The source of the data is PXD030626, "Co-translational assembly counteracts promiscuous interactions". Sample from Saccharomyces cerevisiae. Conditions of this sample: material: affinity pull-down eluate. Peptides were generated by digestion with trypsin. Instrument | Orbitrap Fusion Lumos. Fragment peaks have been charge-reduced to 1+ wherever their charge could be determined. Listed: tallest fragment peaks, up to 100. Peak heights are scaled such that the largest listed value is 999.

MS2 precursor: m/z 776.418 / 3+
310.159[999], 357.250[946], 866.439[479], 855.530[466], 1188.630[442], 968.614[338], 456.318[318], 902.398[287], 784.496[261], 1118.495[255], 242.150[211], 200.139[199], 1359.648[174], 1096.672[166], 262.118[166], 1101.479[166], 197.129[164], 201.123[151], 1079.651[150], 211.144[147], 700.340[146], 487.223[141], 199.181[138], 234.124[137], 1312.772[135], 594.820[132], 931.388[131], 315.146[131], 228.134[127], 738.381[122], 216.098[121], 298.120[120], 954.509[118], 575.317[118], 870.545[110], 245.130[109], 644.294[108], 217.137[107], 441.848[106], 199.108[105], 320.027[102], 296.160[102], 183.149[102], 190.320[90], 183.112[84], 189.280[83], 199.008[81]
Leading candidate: WQSLANSDLCIQIANTIVPLK
Probability correct: 0.99
Modifications: none; Chemical formula: C104H171N27O31S; Bond coverage: 11 of 20; Protein match: Elongation factor 1-gamma 1 (CAM1, P29547); Residues: 99-119; Neutral mass: 2326.232 Da; Residues the ladder does not order: W1-Q2, S3-N6, S7-D8, N15-I17, P19-K21
Annotated peaks:
- 357.250: y3
- 456.318: y4
- 784.496: y7
- 855.530: y8
- 968.614: y9
- 1096.672: y10
- 1312.772: y12
- 315.146: b2
- 700.340: b6
- 902.398: b8
- 1118.495: b10
- 1359.648: b12
- 1079.651: y10-NH3
- 298.120: b2-NH3
- 1101.479: b10-NH3
- 183.112: int SL-H2O
- 183.149: int PL-CO
- 197.129: int VP
- 201.123: int SL
- 211.144: int PL
- 216.098: int QS
- 242.150: int IQ